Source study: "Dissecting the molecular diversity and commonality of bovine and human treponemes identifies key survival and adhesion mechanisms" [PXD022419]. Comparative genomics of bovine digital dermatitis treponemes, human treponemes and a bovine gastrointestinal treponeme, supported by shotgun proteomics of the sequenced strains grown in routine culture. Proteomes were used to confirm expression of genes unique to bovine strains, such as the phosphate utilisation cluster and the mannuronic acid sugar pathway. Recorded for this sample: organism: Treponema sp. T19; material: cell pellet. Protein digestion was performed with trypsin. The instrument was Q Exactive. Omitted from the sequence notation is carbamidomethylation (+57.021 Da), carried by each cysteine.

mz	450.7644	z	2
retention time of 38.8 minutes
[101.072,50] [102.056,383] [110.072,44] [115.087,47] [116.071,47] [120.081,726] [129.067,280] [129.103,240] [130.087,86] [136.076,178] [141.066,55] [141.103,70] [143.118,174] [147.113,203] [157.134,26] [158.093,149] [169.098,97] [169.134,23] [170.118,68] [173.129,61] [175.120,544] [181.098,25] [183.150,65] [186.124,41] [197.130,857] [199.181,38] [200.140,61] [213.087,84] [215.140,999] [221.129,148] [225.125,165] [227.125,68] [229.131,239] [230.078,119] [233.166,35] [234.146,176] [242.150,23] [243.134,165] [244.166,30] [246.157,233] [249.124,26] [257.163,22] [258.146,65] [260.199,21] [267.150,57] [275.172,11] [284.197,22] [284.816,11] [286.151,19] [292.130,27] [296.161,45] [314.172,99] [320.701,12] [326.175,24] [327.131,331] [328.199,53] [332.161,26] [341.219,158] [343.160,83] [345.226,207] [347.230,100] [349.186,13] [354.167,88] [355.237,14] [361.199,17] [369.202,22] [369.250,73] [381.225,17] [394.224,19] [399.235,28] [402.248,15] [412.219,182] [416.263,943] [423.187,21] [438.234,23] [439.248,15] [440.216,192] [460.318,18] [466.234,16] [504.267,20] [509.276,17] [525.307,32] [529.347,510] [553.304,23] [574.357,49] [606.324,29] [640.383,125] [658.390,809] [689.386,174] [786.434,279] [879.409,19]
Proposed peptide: EIEIAVAR, probability 0.99
Molecular formula: C39H69N11O13; Monoisotopic mass: 899.5076 Da; Share of listed intensity explained: 47%; Backbone bonds with an ion: 6 of 7; Source protein: Orotate phosphoribosyltransferase (pyrE, A0AA87NTF4); Location: 14-21; Residues whose order the peaks leave open: E1-I2
Assignments: {"a_1": 102.056, "y_1-NH3": 158.093, "y_1": 175.120, "a_2": 215.140, "b_2-H2O": 225.125, "y_2-NH3": 229.131, "internal AVA": 242.150, "b_2": 243.134, "y_2": 246.157, "internal IAV": 284.197, "internal EIA-H2O": 296.161, "internal EIA": 314.172, "y_3-NH3": 328.199, "y_3": 345.226, "b_3-H2O": 354.167, "internal IAVA": 355.237, "y_4-NH3": 399.235, "y_4": 416.263, "y_5": 529.347, "y_6-H2O": 640.383, "y_6": 658.390}